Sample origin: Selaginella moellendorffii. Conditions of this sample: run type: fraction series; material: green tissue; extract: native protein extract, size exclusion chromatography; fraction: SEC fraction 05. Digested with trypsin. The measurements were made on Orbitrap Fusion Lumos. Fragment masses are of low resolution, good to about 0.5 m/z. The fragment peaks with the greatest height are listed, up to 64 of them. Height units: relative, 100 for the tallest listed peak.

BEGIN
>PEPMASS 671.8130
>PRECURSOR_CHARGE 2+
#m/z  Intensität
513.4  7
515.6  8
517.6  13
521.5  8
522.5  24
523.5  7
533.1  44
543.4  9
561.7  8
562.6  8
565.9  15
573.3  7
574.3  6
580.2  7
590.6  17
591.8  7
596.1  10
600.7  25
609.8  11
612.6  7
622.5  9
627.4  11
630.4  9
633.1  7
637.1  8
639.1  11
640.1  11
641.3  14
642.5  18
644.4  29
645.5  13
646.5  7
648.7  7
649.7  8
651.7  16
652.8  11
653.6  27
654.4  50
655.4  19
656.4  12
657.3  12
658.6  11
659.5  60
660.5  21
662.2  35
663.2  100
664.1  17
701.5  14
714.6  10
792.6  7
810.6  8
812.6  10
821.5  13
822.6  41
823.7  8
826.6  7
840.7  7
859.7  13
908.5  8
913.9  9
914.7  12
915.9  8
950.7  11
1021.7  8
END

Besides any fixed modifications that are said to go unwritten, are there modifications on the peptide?
No, none to report.

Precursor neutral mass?
1341.611 Da. Working: subtract the proton mass 1.00728 from the m/z, then multiply by 2.

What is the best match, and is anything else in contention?
YDNQYHSLFR, probability 0.99

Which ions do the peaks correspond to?
663.2: precursor-H2O++ | 659.5: y5+ | 533.1: y8++ | 822.6: y6+ | 522.5: y4+ | 660.5: y5+ isotope | 590.6: y9++ | 821.5: b6+ | 950.7: y7+ | 521.5: b4+ | 1021.7: b8+ | 823.7: y6+ isotope | 908.5: b7+ | 523.5: y4+ isotope

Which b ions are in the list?
b4, b6, b7 and b8.

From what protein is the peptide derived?
Phospholipase D (SELMODRAFT_186850, D8TAE8), residues 361 to 370 (other genes whose proteins hold it: 1).

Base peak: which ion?
At m/z 663.2 the ion is precursor-H2O++, which denotes the whole peptide after loss of water.

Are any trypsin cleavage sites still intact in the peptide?
None present.